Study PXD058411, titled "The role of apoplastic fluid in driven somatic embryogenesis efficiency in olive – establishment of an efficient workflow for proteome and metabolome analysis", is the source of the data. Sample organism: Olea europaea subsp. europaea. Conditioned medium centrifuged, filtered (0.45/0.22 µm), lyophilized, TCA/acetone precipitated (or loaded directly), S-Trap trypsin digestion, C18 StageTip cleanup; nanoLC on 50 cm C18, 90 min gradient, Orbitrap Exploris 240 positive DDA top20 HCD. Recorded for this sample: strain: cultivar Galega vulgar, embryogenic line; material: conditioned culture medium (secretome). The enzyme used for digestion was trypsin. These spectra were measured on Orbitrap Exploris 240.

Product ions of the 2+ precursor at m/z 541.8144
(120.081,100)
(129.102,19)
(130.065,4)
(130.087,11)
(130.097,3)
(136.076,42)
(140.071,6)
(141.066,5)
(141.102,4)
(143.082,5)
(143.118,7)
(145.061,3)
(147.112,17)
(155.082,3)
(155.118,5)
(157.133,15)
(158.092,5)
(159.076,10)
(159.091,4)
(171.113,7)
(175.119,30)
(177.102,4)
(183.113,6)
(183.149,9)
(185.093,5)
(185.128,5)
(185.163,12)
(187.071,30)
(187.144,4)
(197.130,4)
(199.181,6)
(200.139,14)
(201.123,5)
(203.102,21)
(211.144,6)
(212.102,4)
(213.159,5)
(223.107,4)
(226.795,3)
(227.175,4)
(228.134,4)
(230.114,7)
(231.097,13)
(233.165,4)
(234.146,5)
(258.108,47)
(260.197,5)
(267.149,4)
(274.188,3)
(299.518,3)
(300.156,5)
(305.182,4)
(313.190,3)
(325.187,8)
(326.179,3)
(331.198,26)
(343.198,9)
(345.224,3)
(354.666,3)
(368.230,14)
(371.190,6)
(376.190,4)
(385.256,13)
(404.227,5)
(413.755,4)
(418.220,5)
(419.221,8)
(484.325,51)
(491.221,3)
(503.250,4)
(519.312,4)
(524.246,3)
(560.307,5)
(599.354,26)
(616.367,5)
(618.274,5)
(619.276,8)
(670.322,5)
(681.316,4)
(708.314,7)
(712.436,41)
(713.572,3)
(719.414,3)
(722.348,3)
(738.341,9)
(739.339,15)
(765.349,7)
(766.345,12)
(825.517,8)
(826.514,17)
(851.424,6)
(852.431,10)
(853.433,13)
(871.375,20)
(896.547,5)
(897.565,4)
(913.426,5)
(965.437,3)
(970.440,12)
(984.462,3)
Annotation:
- 175.119: y1
- 385.256: y3
- 484.325: y4
- 599.354: y5
- 712.436: y6
- 825.517: y7
- 896.547: y8
- 187.071: b2
- 258.108: b3
- 371.190: b4
- 158.092: y1-NH3
- 368.230: y3-NH3
- 159.076: a2
- 230.114: a3
- 343.198: a4
- 300.156: int DAI
Interpretation: ADAILDVPLR 0.99
PTMs: none
Chemical formula: C48H83N13O15
Mass error: +1.0 ppm
Cleavages seen: 7 of 9
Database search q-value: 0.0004
Source protein: LysM domain-containing GPI-anchored 2 (OLEA9_A057137, A0A8S0PZ30)
Location: 207-216
Taxon: Olea europaea
Residues whose order the peaks leave open: A1-D2, P8-L9